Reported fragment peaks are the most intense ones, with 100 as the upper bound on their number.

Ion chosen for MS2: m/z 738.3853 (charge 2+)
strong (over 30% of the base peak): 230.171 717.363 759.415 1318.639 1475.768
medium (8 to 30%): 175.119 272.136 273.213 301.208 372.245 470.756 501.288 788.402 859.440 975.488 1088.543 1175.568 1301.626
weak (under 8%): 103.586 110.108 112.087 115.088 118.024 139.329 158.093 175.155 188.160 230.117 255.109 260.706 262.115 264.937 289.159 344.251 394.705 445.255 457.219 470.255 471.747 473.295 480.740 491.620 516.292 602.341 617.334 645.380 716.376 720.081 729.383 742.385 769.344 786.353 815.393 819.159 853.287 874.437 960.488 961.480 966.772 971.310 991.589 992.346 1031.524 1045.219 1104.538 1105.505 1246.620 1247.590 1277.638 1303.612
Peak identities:
y1 +R: 175.12
y2 +N: 289.16
y4 +GV: 445.26
y5 +A: 516.29
y6 +T: 617.33
y8 +AA: 759.42
y9 +D: 874.44
y10 +T: 975.49
y11 +E: 1104.54
y12 +A: 1175.57
b1 +[+229.1629]-A: 301.21
b2 +A: 372.25
b3 +E: 501.29
b4 +T: 602.34
b5 +D: 717.36
b6 +A: 788.40
b7 +A: 859.44
b8 +T: 960.49
b9 +A: 1031.52
b10 +G: 1088.54
y1-NH3: 158.09
y2-NH3: 272.14
y8-NH3: 742.39
a1: 273.21
a2: 344.25
a3: 473.30
precursor-H2O^2+: 729.38
precursor: 1475.77
imm. R-NH3: 112.09
intact tag: 230.17
Candidates: {"[+229.1629]-AAETDAATAGVNR": "near certain, 99%"}
Monoisotopic mass: 1474.7579 Da
Precursor mass error: -1.2 ppm
Explained intensity: 64%
Cleavages seen: 12 of 12
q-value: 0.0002
Protein match: Raftlin (Rftn1, Q6A0D4)
Position in protein: 207-219

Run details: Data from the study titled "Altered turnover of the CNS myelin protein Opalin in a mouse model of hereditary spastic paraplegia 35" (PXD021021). The specimen is from Mus musculus. Protease used: trypsin. Analysis was carried out on LTQ Orbitrap Velos. Fragment m/z values are singly charged equivalents where a charge could be assigned, and as recorded otherwise.